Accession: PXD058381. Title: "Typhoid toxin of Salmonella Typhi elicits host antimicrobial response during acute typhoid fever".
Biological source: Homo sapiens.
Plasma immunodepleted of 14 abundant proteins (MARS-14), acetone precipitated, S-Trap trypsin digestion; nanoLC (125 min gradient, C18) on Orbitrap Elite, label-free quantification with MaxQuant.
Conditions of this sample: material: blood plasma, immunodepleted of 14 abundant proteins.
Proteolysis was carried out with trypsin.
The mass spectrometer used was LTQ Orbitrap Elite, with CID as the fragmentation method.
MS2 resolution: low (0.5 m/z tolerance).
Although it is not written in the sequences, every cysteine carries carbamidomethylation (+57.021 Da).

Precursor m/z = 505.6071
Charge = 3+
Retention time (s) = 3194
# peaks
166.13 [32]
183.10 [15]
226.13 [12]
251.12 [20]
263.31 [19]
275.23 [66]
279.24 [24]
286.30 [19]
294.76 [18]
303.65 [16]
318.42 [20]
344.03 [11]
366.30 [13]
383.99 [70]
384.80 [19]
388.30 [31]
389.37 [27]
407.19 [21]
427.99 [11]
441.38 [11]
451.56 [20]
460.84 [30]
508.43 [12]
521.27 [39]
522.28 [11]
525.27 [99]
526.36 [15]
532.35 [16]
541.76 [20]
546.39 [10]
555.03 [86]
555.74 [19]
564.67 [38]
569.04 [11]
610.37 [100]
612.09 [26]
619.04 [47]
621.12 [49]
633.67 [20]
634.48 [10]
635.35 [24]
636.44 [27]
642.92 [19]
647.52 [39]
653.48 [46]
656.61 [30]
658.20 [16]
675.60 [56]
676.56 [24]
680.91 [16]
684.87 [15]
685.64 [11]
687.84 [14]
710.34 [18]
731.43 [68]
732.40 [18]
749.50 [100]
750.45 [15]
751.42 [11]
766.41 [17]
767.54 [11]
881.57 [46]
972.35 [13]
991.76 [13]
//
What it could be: {"(+27.99)-HIQNIDIQHLAGK": "medium, 80%"}
Neutral mass: 1513.799 Da
Peak labels:
b6+: 749.50
y5+: 525.27
y10++: 555.03
y7++: 383.99
b6-H2O+: 731.43
y3+: 275.23
y12++: 675.60
b10++: 621.12
y11++: 619.04
y6+: 653.48
y8+: 881.57
b4+: 521.27
b11-H2O++: 647.52
b9++: 564.67
b1+: 166.13
y4+: 388.30
b11++: 656.61
y6-NH3+: 636.44
b2+: 279.24
b3+: 407.19
a2+: 251.12
y5++: 263.31
b6-H2O+ isotope: 732.40
b12++: 684.87
b6+ isotope: 750.45
y5+ isotope: 526.36
b6-H2O++: 366.30
y8++: 441.38
b4+ isotope: 522.28